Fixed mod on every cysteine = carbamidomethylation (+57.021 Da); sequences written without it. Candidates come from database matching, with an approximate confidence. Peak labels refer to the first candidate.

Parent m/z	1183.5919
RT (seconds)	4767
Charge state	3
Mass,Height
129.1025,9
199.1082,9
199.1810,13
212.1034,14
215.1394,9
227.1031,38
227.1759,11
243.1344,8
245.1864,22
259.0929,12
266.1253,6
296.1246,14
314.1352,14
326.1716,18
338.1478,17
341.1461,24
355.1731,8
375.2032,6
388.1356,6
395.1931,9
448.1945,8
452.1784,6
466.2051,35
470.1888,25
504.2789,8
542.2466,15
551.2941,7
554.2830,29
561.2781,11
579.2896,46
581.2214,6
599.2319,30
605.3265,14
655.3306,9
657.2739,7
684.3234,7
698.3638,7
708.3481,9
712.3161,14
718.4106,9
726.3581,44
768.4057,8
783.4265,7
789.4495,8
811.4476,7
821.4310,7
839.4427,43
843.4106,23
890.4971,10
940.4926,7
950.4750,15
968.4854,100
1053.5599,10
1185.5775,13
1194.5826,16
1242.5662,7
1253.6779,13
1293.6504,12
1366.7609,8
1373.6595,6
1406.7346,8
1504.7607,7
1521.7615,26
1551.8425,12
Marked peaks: 245.1864 y2 +LI; 843.4106 y7; 1373.6595 y11; 338.1478 b3 +EAH; 466.2051 b4 +Q; 579.2896 b5 +L; 726.3581 b6 +F; 839.4427 b7 +L; 968.4854 b8 +E; 1194.5826 b10 +PE; 1293.6504 b11 +V; 1406.7346 b12 +L; 1521.7615 b13 +D; 227.1759 y2-H2O; 448.1945 b4-H2O; 561.2781 b5-H2O; 708.3481 b6-H2O; 355.1731 b6-NH3(2+); 821.4310 b7-H2O; 950.4750 b8-H2O; 551.2941 a5; 698.3638 a6; 811.4476 a7; 940.4926 a8; 199.1082 EP-CO internal; 212.1034 PN internal; 215.1394 LE-CO internal; 227.1031 EP internal; 243.1344 LE internal; 259.0929 EE internal; 266.1253 HQ internal; 296.1246 PES-H2O internal; 314.1352 PES internal; 326.1716 PEV internal; 341.1461 EPN internal; 388.1356 EEE internal; 470.1888 EPNE internal; 542.2466 PESVE internal; 554.2830 PEVLD internal; 599.2319 PNEEE internal; 655.3306 PESVEL internal; 712.3161 PNEEEL internal
Leading candidate: EAHQLFLEPEVLDPESVELKWSEPNEEELI (good)
PTMs: none
Formula: C160H242N36O55
Mass error: +8.2 ppm
Intensity explained: 80%
Protein's organism: Homo sapiens
Neutral mass: 3547.754 Da

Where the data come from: Species: Homo sapiens. Sample conditions: clinical group: histologically normal; time: fetal; material: liver; extract: basic reversed-phase peptide fractionation; method: basic reversed-phase fractionation, LTQ Orbitrap Elite; fraction: 05. MS/MS fragmentation: HCD.